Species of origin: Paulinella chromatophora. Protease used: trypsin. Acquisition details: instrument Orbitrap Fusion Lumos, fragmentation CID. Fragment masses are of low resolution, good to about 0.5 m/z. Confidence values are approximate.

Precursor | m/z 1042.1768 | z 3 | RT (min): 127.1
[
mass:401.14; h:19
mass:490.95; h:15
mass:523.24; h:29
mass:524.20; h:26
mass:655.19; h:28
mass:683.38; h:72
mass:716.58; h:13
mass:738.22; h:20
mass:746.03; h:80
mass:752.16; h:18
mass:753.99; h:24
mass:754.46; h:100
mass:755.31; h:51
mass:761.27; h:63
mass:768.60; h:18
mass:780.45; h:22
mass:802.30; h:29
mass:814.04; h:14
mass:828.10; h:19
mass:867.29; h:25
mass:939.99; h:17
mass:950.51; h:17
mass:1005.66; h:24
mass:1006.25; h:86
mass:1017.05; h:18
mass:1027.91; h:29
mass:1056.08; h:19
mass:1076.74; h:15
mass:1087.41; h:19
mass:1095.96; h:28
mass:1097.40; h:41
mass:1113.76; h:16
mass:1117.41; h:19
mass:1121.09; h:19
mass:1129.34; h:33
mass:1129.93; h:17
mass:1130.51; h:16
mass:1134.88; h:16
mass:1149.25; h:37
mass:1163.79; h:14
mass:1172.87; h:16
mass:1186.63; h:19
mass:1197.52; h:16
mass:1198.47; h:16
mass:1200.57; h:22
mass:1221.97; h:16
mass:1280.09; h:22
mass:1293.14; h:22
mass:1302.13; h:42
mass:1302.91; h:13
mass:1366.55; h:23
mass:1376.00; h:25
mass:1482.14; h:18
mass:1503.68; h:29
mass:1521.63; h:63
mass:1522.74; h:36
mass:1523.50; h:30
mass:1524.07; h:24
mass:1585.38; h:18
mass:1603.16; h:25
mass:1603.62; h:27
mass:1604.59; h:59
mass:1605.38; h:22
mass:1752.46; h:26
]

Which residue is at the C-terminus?
That is lysine (K).

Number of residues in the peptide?
It contains 23 residues.

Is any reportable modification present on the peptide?
Reportable modification: yes; carbamidomethylation on C21 and a TMT 6/10/11-plex tag on K23.

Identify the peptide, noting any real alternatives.
EYRDTYWTPDYIPLDTDLLAC[+57.0215]FK[+229.1629]
Posterior probability: 0.99

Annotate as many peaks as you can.
754.46 (y4) | 746.03 (b11^2) | 683.38 (y3) | 761.27 (y11^2) | 1521.63 (y11) | 755.31 (y4 M+1) | 1097.40 (b8-H2O) | 1149.25 (y17^2) | 1522.74 (y11 M+1) | 1129.34 (b18^2) | 523.24 (y2) | 802.30 (b12^2) | 1603.62 (b12) | 867.29 (y5) | 1005.66 (y15^2) | 828.10 (b6) | 1056.08 (y16^2) | 1087.41 (a8) | 490.95 (y6^2)

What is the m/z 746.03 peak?
mz=746.03; ion=b11^2; description=the first 11 residues (EYRDTYWTPDY), charge 2+

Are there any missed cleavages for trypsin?
1 missed: after R3.

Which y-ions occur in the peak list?
y2, y3, y4, y5, y6, y11, y15, y16 and y17.